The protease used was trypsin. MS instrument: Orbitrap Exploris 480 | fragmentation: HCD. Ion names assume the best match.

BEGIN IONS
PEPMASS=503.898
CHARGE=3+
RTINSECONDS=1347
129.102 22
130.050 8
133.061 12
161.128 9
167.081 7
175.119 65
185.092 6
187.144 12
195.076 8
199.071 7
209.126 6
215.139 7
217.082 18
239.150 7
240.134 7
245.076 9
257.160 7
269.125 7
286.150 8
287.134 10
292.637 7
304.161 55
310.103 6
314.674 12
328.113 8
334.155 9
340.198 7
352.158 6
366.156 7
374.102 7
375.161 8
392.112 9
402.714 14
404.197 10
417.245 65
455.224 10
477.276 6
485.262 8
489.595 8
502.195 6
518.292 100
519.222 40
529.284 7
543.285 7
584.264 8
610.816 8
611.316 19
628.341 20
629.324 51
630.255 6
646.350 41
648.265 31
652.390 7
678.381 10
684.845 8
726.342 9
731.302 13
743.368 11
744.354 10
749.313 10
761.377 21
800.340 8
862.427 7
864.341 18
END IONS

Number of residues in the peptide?
Peptide length = 12 residues.

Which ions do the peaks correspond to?
175.12 y1, 304.16 y2, 417.25 y3, 209.13 y3^2+, 518.29 y4, 646.35 y5, 761.38 y6, 862.43 y7, 257.16 b2, 404.20 b3, 519.22 b4, 648.27 b5, 749.31 b6, 375.16 b6^2+, 864.34 b7, 286.15 y2-H2O, 287.13 y2-NH3, 628.34 y5-H2O, 629.32 y5-NH3, 314.67 y5-H2O^2+, 743.37 y6-H2O, 744.35 y6-NH3, 239.15 b2-H2O, 240.13 b2-NH3, 340.20 b3-CH4SO, 455.22 b4-CH4SO, 502.20 b4-NH3, 584.26 b5-CH4SO, 630.26 b5-H2O, 731.30 b6-H2O, 366.16 b6-H2O^2+, 800.34 b7-CH4SO, 187.14 internal TI-CO, 199.07 internal TD-H2O, 215.14 internal TI, 217.08 internal TD, 245.08 internal DE, 374.10 internal M(+15.99)DE-H2O, 392.11 internal M(+15.99)DE

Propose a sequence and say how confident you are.
KQM(+15.99)DETDQTIER (prob. 99%)

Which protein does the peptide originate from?
Novel plant SNARE 1 (MpNPSN1, A0A0H5BKL0), residues 145 to 156.

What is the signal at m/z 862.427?
Peak at m/z 862.427, assigned y7: the last 7 residues (TDQTIER), charge 1+.

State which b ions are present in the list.
b2, b3, b4, b5, b6 and b7.